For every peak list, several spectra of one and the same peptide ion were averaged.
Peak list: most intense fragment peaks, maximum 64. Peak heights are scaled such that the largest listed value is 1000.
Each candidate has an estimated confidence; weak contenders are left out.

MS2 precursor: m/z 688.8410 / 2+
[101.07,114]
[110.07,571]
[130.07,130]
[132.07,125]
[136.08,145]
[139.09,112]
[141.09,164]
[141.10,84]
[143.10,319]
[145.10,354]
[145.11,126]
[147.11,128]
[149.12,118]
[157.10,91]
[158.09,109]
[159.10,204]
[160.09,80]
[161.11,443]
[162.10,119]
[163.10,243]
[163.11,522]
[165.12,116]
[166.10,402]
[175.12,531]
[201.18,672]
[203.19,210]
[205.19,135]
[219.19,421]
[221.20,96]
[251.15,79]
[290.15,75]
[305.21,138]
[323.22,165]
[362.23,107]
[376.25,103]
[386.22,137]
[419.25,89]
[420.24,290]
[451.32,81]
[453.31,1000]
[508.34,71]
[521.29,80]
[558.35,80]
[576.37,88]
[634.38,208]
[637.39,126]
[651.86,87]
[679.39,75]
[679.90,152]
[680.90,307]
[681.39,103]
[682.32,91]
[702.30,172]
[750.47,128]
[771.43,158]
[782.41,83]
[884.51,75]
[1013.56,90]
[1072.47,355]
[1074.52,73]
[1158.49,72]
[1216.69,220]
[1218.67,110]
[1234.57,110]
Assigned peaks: immonium Q (101.07); immonium Y (136.08); y1-NH3 (158.09); y1 (175.12); intact tag (305.21); b1 (362.23); b2 (419.25); y5 (682.32); b5 (782.41)
Suggested sequence: [+304.2054]-GGFESYQER, 90%
Theoretical neutral mass: 1375.6675 Da
Share of listed intensity explained: 11%
Cleavages seen: 5 of 8
Source protein: Catalase HPII (katE, P21179)
Location: 480-488
Species: Escherichia coli

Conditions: The sample was prepared from Escherichia coli. Fragmentation used: HCD.